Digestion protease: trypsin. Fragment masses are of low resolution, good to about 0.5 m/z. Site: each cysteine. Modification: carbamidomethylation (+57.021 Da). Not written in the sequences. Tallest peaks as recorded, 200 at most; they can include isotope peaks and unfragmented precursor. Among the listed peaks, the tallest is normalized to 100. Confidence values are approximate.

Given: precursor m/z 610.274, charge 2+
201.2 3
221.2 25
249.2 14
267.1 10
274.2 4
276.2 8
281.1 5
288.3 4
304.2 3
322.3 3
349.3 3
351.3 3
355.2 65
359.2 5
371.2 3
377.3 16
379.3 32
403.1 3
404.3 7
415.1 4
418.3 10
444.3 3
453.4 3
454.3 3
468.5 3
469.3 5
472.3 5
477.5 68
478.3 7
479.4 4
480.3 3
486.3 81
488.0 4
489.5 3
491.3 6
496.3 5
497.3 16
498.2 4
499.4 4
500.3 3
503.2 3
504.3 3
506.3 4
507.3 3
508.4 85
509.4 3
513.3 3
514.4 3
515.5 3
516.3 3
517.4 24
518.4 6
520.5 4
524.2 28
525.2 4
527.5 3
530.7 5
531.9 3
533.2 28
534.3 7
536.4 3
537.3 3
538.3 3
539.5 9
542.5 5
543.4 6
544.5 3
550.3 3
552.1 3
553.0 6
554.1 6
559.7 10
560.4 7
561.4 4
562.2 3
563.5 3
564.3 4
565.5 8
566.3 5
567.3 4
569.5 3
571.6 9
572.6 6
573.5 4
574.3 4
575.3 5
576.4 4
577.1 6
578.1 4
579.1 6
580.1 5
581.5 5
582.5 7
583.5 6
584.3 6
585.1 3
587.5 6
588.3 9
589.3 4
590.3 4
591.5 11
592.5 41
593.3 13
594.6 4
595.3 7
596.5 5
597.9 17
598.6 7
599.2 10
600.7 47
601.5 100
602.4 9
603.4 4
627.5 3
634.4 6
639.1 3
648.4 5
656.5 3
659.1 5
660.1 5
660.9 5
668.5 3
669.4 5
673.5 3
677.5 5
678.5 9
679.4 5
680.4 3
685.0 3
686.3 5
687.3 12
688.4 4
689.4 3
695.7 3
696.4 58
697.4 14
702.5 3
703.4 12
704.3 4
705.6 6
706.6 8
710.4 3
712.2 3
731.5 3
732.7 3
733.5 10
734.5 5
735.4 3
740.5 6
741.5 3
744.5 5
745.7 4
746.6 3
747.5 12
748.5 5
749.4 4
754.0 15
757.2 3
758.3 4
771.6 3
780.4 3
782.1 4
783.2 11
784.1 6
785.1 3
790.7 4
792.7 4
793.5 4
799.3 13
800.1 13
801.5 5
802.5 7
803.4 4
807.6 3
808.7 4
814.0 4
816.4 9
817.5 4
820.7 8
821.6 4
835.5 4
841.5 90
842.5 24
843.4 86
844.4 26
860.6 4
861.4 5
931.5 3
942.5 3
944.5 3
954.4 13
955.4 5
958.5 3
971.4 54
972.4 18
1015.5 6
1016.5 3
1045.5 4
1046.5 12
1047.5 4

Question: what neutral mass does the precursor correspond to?
Multiplying (m/z − 1.00728) by 2 gives a neutral mass of 1218.533 Da.

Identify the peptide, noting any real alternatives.
TFQFYDNER, probability 99%

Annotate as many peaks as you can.
221.2 = a2, 249.2 = b2, 267.1 = y4++, 304.2 = y2, 359.2 = b3-H2O, 377.3 = b3, 418.3 = y3, 486.3 = y7++, 524.2 = b4, 525.2 = b4 13C, 533.2 = y4, 534.3 = y4 13C, 601.5 = p-H2O++, 687.3 = b5, 688.4 = b5 13C, 696.4 = y5, 697.4 = y5 13C, 802.5 = b6, 843.4 = y6, 844.4 = y6 13C, 954.4 = y7-NH3, 955.4 = y7-NH3 13C, 971.4 = y7, 972.4 = y7 13C, 1045.5 = b8

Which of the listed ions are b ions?
b2, b3, b4, b5, b6 and b8.

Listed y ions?
y2, y3, y4, y5, y6 and y7.